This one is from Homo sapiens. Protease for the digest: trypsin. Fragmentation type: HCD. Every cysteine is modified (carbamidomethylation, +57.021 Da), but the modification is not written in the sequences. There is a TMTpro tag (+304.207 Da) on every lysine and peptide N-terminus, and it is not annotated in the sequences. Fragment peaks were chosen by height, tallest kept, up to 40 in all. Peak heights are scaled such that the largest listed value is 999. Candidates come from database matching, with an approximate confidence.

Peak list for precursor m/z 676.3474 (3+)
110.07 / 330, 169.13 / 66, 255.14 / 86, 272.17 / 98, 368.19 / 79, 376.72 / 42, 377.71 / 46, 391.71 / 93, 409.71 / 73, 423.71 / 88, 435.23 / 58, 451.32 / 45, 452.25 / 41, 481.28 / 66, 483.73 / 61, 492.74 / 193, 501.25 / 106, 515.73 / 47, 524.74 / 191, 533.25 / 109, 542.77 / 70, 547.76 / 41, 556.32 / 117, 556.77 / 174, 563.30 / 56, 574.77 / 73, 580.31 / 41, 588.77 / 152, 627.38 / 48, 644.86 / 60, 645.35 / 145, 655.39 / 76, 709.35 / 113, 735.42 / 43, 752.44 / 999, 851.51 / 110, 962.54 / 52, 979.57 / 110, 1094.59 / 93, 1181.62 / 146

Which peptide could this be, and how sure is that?
M(+15.99)QEHSDQVPVGNIPR
Probability: 99%

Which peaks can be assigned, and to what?
110.07 [imm. H], 255.14 [y(2)-NH3], 272.17 [y(2)], 368.19 [internal-PVGN], 376.72 [y(7)²⁺], 423.71 [b(4)²⁺], 452.25 [b(1)], 481.28 [internal-PVGNI], 515.73 [b(6)-H2O²⁺], 524.74 [b(6)²⁺], 556.32 [y(5)], 580.31 [b(2)], 588.77 [b(7)²⁺], 645.35 [b(3)-CH4SO], 655.39 [y(6)], 709.35 [b(3)], 735.42 [y(7)-NH3], 752.44 [y(7)], 851.51 [y(8)], 962.54 [y(9)-NH3], 979.57 [y(9)], 1094.59 [y(10)], 1181.62 [y(11)]

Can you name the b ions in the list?
b1, b2, b3, b4, b6 and b7.

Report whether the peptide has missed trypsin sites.
Count: 0.

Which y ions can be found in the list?
y2, y5, y6, y7, y8, y9, y10 and y11.